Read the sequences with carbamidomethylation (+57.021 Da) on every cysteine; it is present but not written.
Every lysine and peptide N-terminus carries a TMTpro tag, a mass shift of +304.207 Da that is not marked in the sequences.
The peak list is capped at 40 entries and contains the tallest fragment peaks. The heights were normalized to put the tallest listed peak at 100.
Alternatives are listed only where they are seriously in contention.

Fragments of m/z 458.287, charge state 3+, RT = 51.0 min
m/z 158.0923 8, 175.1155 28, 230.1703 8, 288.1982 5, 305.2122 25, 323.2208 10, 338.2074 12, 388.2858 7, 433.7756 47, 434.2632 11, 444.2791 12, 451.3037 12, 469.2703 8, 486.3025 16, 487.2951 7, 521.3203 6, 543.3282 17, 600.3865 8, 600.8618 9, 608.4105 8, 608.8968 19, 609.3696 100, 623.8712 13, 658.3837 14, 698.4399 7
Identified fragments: 175.1155 (y1), 288.1982 (y2), 486.3025 (y4), 698.4399 (y6), 338.2074 (b3++), 444.2791 (b5++), 543.3282 (b7++), 158.0923 (y1-NH3), 469.2703 (y4-NH3), 658.3837 (b3-NH3), 305.2122 (tag ion)
First choice: VRDIVPTLR
Estimated confidence: secure
PTMs: only the fixed ones
Calculated monoisotopic mass: 1371.8523 Da
Intensity explained: 36%
Bond coverage: 4 of 8
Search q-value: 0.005
Organism: Homo sapiens
Observed mass: 1371.839 Da

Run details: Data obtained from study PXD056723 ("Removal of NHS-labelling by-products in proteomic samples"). The study's record names Homo sapiens and Bos taurus. Sample details: strain: Expi293; material: cell line tryptic peptides; treatment: Tris quench. Enzyme: trypsin. Fragment spectra were generated by HCD and measured on Orbitrap Ascend.